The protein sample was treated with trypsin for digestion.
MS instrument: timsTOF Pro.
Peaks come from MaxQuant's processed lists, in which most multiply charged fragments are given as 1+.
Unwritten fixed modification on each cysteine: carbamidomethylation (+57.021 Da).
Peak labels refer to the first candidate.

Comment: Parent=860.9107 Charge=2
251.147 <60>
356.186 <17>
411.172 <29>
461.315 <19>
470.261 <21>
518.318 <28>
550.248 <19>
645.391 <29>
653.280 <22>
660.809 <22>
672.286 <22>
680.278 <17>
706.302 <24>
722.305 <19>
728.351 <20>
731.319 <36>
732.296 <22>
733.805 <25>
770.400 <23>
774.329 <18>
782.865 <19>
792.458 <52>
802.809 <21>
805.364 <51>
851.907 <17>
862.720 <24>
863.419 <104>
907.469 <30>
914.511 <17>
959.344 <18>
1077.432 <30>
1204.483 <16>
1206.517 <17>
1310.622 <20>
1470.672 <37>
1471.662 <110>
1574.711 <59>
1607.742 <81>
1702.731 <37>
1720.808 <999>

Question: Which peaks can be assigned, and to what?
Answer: 645.391 y6, 792.458 y7 +F, 1310.622 y11, 1470.672 y12 +C, 1607.742 y13 +H, 251.147 b2 +IH, 1204.483 b9, 731.319 b12(2+) +GSL, 1574.711 b13 +I, 722.305 b12-18(2+), 851.907 precursor-18(2+), 1720.808 precursor

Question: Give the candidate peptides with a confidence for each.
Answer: IHCDCKDFQGSLIK
Conf.: 99%

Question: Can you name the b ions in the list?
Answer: b2, b9, b12 and b13.

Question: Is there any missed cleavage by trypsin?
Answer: 1: after K6.

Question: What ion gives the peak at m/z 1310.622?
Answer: The peak at m/z 1310.622 is y11: the last 11 residues (DCKDFQGSLIK), charge 1+.

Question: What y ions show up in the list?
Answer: y6, y7, y11, y12 and y13.